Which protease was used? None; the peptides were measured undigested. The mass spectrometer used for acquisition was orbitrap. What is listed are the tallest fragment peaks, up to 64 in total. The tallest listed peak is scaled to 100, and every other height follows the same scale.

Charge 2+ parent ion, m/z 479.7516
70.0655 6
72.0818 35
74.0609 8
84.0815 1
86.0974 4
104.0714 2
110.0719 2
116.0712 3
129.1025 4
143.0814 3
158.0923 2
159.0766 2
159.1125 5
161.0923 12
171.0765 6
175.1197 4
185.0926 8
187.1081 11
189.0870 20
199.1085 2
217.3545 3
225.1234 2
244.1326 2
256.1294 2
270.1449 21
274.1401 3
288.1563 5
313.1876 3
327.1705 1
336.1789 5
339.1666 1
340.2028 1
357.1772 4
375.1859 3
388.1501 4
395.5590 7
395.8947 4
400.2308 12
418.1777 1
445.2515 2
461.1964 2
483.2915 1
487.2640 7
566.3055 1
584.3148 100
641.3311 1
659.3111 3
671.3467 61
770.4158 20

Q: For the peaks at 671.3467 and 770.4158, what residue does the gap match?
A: Measured gap 99.0691 versus residue mass 99.0684: a match to valine (V).

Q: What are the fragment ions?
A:
175.1197 → y1 +R
400.2308 → y4 +PAG
487.2640 → y5 +S
244.1326 → y5^2+
584.3148 → y6 +P
671.3467 → y7 +S
336.1789 → y7^2+
770.4158 → y8 +V
189.0870 → b2 +TS
288.1563 → b3 +V
375.1859 → b4 +S
158.0923 → y1-17
566.3055 → y6-18
327.1705 → y7-18^2+
171.0765 → b2-18
270.1449 → b3-18
357.1772 → b4-18
74.0609 → a1
161.0923 → a2
159.1125 → int SV-28
185.0926 → int SP
187.1081 → int SV
256.1294 → int SPA
274.1401 → int SVS
70.0655 → immonium P
72.0818 → immonium V

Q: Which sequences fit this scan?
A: TSVSPSPAGR [firm]

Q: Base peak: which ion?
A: Peak at m/z 584.3148, assigned y6: the last 6 residues (PSPAGR), charge 1+.

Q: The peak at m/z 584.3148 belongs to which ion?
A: For m/z 584.3148, the assignment is y6: the last 6 residues (PSPAGR), charge 1+.

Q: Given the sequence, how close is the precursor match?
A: The expected m/z is 479.7513, making the error +0.7 ppm.